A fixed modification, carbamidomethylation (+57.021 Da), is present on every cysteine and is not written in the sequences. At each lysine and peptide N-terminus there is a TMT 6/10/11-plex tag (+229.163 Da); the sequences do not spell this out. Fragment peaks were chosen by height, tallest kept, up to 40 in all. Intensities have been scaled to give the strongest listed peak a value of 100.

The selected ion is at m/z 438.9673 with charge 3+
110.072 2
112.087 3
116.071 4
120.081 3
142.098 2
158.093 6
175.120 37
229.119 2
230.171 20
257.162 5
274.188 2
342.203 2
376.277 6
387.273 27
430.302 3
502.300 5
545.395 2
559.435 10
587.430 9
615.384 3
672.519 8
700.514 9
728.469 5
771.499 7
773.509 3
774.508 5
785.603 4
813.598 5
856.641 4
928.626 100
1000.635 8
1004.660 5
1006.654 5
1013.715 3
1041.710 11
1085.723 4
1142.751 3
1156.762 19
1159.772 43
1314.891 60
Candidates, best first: {"KLIDIVR": "99%"}
Elemental formula: C55[13C]8H113N13[15N]2O14 | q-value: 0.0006 | Protein's organism: Homo sapiens | Stretches of unproven order: none
Annotated peaks:
m/z 112.09: immonium R-NH3
m/z 158.09: y1-NH3
m/z 175.12: y1
m/z 229.12: internal ID
m/z 230.17: whole tag
m/z 257.16: y2-NH3
m/z 274.19: y2
m/z 342.20: internal LID
m/z 387.27: y3
m/z 502.30: y4
m/z 559.44: a1
m/z 587.43: b1
m/z 615.38: y5
m/z 672.52: a2
m/z 700.51: b2
m/z 728.47: y6
m/z 785.60: a3
m/z 813.60: b3
m/z 928.63: b4
m/z 1013.72: a5
m/z 1041.71: b5
m/z 1314.89: p

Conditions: The material is from Homo sapiens. Conditions of this sample: strain: iPSC line with NKX2-1 GFP and SFTPC tdTomato reporters; material: iPSC-derived alveolar epithelial type 2 cells; genotype: doxycycline-inducible KRAS G12D in AAVS1; extract: whole proteome; tmt mix: doxycycline vs vehicle. Proteolysis: trypsin. The measurements were made on Q Exactive HF-X. Fragment m/z values are singly charged equivalents where a charge could be assigned, and as recorded otherwise.